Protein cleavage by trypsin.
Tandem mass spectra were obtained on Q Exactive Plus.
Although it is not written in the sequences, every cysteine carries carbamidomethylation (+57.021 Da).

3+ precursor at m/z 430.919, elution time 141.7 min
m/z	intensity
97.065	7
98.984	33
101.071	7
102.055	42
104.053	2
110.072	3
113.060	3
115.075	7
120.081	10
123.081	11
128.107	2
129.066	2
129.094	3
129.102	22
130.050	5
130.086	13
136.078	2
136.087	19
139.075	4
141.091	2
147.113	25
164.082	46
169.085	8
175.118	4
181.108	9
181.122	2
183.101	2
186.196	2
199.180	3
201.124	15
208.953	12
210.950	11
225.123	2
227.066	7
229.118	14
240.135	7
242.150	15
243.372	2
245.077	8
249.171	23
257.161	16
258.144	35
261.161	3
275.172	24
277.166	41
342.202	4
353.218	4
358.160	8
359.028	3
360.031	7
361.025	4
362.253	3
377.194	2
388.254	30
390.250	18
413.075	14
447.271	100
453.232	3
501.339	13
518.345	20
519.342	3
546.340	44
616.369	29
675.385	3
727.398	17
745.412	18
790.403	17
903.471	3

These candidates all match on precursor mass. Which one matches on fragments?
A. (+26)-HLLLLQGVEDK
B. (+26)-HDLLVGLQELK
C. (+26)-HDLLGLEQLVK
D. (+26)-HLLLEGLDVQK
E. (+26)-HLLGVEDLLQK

E, peptide (+26)-HLLGVEDLLQK. Ion types: b and y; matched: 4 for A, 2 for B, 4 for C, 5 for D and 13 for E.

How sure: 90%
Fragment matches: 101.071 immonium Q; 102.055 immonium E; 110.072 immonium H; 129.102 y1-H2O; 130.086 y1-NH3; 136.087 a1; 147.113 y1; 164.082 b1; 201.124 internal VE-CO; 227.066 internal ED-H2O; 229.118 internal VE; 242.150 internal LQ; 245.077 internal ED; 249.171 a2; 257.161 y2-H2O; 258.144 y2-NH3; 275.172 y2; 277.166 b2; 342.202 internal DLL; 358.160 internal EDL; 362.253 a3; 388.254 y3; 390.250 b3; 447.271 b4; 501.339 y4; 518.345 a5; 546.340 b5; 616.369 y5; 675.385 b6; 727.398 y6-H2O; 745.412 y6; 790.403 b7